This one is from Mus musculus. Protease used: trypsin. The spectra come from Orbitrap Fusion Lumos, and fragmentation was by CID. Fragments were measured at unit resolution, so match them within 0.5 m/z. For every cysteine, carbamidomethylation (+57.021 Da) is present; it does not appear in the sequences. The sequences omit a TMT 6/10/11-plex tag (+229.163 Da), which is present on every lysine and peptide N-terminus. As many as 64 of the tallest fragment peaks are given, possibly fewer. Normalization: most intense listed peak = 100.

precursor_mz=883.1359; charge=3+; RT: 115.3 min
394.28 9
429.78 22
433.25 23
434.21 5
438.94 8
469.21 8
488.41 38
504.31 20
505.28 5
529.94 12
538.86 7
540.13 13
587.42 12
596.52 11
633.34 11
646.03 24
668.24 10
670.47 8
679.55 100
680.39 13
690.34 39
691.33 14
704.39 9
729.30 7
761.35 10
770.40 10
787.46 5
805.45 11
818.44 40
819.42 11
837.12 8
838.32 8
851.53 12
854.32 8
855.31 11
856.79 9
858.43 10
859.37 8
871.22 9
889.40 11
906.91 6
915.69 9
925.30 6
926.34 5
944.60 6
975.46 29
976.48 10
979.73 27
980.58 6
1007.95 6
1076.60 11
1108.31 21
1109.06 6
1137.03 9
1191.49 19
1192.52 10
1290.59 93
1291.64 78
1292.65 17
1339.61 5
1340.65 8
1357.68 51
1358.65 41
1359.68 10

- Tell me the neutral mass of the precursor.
  From (m/z − 1.00728) × 3 we get 2646.386 Da.

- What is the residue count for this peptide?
  The peptide is 25 residues long.

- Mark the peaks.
  y2 (433.25), y3 (504.31), y5 (690.34), y6 (761.35), y7 (818.44), y8 (889.40), y11(2+) (587.42), y13 (1357.68), y13(2+) (679.55), y16(2+) (837.12), b6 (704.39), b7 (805.45), b9 (975.46), b9(2+) (488.41), b10 (1076.60), b10(2+) (538.86), b11 (1191.49), b12 (1290.59), b12(2+) (646.03), b18(2+) (915.69), b20(2+) (979.73), b23(2+) (1108.31), y13-H2O (1339.61), y13-NH3 (1340.65), y13-H2O(2+) (670.47), b7-H2O (787.46), b8-H2O (858.43), y4 or b5 (633.34), y2+i (434.21), y3+i (505.28), y5+i (691.33), y7+i (819.42), b9+i (976.48), b11+i (1192.52), b12+i (1291.64), y13+i (1358.65)

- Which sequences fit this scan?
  {"SGASTATAVTDVPSGNLAGAGEAGK": "99%"}

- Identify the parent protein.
  Coronin-1B (Coro1b, Q9WUM3), residues 423 to 447.

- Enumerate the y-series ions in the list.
  y2, y3, y5, y6, y7, y8, y11, y13 and y16.

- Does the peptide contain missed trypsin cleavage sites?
  No missed cleavages.

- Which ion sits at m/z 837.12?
  m/z 837.12 represents y16(2+), namely the last 16 residues (TDVPSGNLAGAGEAGK), charge 2+.